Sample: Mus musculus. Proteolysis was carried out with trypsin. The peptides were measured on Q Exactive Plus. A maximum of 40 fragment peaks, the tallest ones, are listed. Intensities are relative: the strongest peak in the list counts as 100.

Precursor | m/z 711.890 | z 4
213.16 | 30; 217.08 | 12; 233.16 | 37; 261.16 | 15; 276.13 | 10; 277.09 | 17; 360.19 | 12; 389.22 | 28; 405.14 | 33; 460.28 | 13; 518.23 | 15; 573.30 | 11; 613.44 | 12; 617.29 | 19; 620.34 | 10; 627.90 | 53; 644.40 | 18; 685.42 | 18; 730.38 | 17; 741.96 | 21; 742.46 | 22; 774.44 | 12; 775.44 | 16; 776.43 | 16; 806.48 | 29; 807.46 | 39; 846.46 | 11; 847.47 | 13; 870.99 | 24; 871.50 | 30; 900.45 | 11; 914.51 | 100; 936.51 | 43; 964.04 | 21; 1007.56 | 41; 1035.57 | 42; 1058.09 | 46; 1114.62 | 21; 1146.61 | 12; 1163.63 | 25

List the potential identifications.
1. VLM[Oxidation]EQLTSVSEELDVRKEEVLILR: confident

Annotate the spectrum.
613.44 is y5, 627.90 is y10^2, 685.42 is y11^2, 741.96 is y12^2, 806.48 is y13^2, 870.99 is y14^2, 914.51 is y15^2, 964.04 is y16^2, 1007.56 is y17^2, 1058.09 is y18^2, 1114.62 is y19^2, 213.16 is b2, 360.19 is b3, 617.29 is b5, 730.38 is b6, 900.45 is b8-18, 217.08 is int. SE, 277.09 is int. M[Oxidation]E, 405.14 is int. M[Oxidation]EQ, 518.23 is int. LM[Oxidation]EQ, 742.46 is y12^2 M+1, 871.50 is y14^2 M+1

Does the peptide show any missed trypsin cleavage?
Cleavage did not occur after R16 and K17; the total is 2.

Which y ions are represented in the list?
y5, y10, y11, y12, y13, y14, y15, y16, y17, y18 and y19.